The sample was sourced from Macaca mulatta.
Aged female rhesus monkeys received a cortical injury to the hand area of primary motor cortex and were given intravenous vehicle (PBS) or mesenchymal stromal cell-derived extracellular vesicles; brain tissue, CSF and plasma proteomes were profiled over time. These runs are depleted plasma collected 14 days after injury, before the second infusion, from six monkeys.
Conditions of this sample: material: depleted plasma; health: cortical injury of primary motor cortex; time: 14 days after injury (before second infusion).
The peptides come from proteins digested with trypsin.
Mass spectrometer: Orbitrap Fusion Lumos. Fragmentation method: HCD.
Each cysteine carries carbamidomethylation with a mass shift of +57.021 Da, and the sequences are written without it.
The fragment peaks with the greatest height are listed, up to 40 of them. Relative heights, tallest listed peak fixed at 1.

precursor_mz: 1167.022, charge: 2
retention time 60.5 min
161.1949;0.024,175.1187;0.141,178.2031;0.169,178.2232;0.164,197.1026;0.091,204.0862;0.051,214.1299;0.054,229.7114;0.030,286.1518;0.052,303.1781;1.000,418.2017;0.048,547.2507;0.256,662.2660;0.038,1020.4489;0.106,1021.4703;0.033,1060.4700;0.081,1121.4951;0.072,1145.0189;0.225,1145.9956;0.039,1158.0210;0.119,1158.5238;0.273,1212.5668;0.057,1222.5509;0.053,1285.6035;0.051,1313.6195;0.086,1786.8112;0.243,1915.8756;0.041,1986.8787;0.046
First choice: GRPGPQTWCATTPNFDEDQR 90%
Elemental formula: C98H145N31O34S; Monoisotopic mass: 2332.0291 Da; Intensity explained: 77%; Backbone bonds with an ion: 9 of 19; Neutral mass: 2332.029 Da; Residues whose order the peaks leave open: G1-R2, P3-A10, P13-F15
Marked peaks: y(2) (303.1781); p-NH3^2+ (1158.5238); y(4) (547.2507); b(16) (1786.8112); y(1) (175.1187); p-H2O^2+ (1158.0210); y(8) (1020.4489); b(2)-NH3 (197.1026); b(12) (1313.6195); y(18)^2+ (1060.4700); y(9) (1121.4951); b(11) (1212.5668); b(2) (214.1299); y(10) (1222.5509); y(2)-NH3 (286.1518); y(3) (418.2017); b(17) (1915.8756); y(5) (662.2660)